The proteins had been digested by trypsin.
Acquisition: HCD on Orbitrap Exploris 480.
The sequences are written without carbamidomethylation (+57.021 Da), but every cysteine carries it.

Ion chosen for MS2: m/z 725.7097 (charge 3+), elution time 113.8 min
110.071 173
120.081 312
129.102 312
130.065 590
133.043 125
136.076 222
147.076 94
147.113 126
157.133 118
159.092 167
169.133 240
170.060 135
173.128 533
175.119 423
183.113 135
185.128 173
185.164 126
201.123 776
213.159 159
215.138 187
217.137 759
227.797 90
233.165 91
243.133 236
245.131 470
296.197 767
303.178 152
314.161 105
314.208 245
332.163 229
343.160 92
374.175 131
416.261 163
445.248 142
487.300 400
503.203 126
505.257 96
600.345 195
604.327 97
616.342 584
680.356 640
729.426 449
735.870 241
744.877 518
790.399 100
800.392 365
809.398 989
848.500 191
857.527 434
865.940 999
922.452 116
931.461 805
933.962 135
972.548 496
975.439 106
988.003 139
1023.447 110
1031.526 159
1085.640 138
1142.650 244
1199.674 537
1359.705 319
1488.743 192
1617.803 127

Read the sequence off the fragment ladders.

The 3+ precursor at m/z 725.7097 corresponds to a neutral mass of 2174.107 Da.

y series, read from the C-terminus, starting from water plus a proton (19.018):
y1 175.119: +156.101 = R
y2 303.178: +128.059 = Q
y3 416.261: +113.083 = L/I
y4 487.300: +71.039 = A
y5 616.342: +129.042 = E
y6 729.426: +113.084 = L/I
y7 857.527: +128.101 = K
y8 972.548: +115.021 = D
y9 1085.640: +113.092 = L/I
y10 1142.650: +57.010 = G
y11 1199.674: +57.024 = G
y12 1359.705: +160.031 = C(+57.02)
y13 1488.743: +129.038 = E
y14 1617.803: +129.060 = E
From the last y ion to the intact peptide (MH+): 557.31 = a gap, not read here

b series read N-terminus first; origin at a proton (1.007):
b2 201.123: +200.116 = a gap, perhaps L/I + S, or T + V
b3 314.208: +113.085 = L/I
b4 445.248: +131.040 = M

From b 445.248, y 1617.803 and the neutral mass: 113.07 = L/I

What the steps support is [gap 200.116]LMLEECGGLDKLEALQR; they leave the rest open. Leu and Ile weigh the same, so both are written L.

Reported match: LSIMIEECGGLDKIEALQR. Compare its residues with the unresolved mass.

200.116 Da is LS, whose residues add up to 200.116.
Peptide mass: 2174.108 Da (calculated).

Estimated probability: 99%
Ions assigned: 133.043 is imm C(cam); 157.133 is internal AL-CO; 173.128 is a2; 175.119 is y1; 183.113 is b2-H2O; 185.128 is internal AL; 201.123 is b2; 215.138 is internal IE-CO; 217.137 is internal IM-CO; 243.133 is internal IE; 245.131 is internal IM; 296.197 is b3-H2O; 303.178 is y2; 314.208 is b3; 332.163 is internal SIM; 343.160 is internal GGLD; 374.175 is internal MIE; 416.261 is y3; 445.248 is b4; 487.300 is y4; 600.345 is y11(2+); 616.342 is y5; 680.356 is y12(2+); 729.426 is y6; 735.870 is y13-H2O(2+); 744.877 is y13(2+); 800.392 is y14-H2O(2+); 809.398 is y14(2+); 857.527 is y7; 865.940 is y15(2+); 922.452 is y16-H2O(2+); 931.461 is y16(2+); 972.548 is y8; 988.003 is y17(2+); 1031.526 is y18(2+); 1085.640 is y9; 1142.650 is y10; 1199.674 is y11; 1359.705 is y12; 1488.743 is y13; 1617.803 is y14